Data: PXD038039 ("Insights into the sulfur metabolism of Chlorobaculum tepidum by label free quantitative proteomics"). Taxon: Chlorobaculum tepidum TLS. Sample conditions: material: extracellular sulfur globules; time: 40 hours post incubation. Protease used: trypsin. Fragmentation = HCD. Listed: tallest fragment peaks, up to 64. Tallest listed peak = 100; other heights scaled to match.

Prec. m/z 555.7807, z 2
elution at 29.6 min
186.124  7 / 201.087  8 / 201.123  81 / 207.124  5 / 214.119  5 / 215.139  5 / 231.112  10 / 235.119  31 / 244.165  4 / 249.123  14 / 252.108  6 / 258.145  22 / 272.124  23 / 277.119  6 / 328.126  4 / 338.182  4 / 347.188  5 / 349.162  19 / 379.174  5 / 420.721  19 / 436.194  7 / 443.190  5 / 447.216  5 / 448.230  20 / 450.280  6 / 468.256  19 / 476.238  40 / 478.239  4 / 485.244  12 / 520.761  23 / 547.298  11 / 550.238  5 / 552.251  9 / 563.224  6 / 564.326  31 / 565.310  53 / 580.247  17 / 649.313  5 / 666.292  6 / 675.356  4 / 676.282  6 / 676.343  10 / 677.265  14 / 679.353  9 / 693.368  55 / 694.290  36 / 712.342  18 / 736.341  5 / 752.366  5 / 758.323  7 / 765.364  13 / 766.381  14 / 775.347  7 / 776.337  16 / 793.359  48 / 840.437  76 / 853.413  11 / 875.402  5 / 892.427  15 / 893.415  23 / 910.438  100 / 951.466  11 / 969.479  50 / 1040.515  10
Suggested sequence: SLGSSNPHNVV
Reliability: very strong, 99%
Alternative assignments: none in contention
Formula: C46H75N15O17 | Precursor error: +0.3 ppm | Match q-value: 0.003 | Protein match: Small ribosomal subunit protein uS5 (rpsE, Q8KAI8) | Position in protein: 132-142 | Taxon: Chlorobaculum tepidum | Stretches of unproven order: S1-L2, H8-V11
Interpreted peaks: 201.123: b2, 258.145: b3, 349.162: int NPH, 436.194: int SNPH, 448.230: int PHNV, 468.256: y4, 565.310: y5, 679.353: y6, 766.381: y7, 853.413: y8, 892.427: y9-H2O, 893.415: y9-NH3, 910.438: y9